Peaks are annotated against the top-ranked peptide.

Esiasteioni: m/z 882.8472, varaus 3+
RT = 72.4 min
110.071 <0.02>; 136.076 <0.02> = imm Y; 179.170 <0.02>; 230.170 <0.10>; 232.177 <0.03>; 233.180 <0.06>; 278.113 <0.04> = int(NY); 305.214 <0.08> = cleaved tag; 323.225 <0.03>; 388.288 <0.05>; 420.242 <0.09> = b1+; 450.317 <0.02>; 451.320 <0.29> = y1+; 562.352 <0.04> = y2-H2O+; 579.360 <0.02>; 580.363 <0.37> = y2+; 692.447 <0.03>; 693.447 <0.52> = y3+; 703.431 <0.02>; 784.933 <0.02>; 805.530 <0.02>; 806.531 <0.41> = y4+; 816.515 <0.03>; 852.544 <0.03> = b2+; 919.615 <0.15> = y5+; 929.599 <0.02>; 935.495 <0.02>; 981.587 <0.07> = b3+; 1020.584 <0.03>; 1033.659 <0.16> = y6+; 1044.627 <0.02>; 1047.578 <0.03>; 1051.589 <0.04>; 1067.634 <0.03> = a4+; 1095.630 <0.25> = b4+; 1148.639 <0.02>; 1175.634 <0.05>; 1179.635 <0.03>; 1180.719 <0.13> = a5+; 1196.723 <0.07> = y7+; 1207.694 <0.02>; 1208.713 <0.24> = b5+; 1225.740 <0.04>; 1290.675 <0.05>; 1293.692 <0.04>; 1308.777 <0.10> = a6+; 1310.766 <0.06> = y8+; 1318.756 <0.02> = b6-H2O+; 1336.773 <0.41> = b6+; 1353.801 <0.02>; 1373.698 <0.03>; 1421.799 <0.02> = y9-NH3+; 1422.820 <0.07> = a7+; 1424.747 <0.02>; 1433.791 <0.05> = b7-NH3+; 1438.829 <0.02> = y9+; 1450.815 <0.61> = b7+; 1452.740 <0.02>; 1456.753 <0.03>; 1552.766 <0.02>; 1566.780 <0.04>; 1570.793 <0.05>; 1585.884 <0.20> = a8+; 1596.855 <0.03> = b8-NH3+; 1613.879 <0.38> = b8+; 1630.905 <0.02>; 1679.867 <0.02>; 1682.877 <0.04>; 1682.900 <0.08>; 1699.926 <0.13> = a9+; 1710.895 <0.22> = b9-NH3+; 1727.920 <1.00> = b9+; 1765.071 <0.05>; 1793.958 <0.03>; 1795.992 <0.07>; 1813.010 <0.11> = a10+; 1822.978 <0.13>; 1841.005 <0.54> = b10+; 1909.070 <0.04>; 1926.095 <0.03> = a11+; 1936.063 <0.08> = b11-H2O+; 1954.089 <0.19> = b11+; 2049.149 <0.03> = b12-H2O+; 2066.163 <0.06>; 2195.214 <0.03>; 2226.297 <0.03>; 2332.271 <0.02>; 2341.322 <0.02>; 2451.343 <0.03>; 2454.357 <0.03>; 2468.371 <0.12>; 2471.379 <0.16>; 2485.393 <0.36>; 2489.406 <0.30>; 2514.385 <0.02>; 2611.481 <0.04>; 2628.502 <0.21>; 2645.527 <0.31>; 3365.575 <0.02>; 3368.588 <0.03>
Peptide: (tmtpro)-DK(tmtpro)ENLQNYNLLLEK(tmtpro)
Estimated confidence: 99%
Competing matches: none
PTMs: a TMTpro tag on the N-terminus, a TMTpro tag on K2 and a TMTpro tag on K14 | Molecular formula: C100[13C]21H199N23[15N]6O35 | Calculated mass: 2645.5210 Da | Error: -0.5 ppm | Explained intensity: 68% | Cleavages seen: 13 of 13 | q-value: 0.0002 | Source protein: SKI3 subunit of superkiller complex (Skic3, D3ZL50) | Neutral mass: 2645.520 Da

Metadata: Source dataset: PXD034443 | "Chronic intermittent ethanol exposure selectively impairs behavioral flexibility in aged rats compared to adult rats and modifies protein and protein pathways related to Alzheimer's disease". Species of origin: Rattus norvegicus. Recorded for this sample: material: hippocampus; time: aged (70 weeks old at start); tmt mix: ethanol gavage and water gavage rats; fraction: 7. Proteolytic enzyme: trypsin. Instrument for these spectra: Q Exactive HF.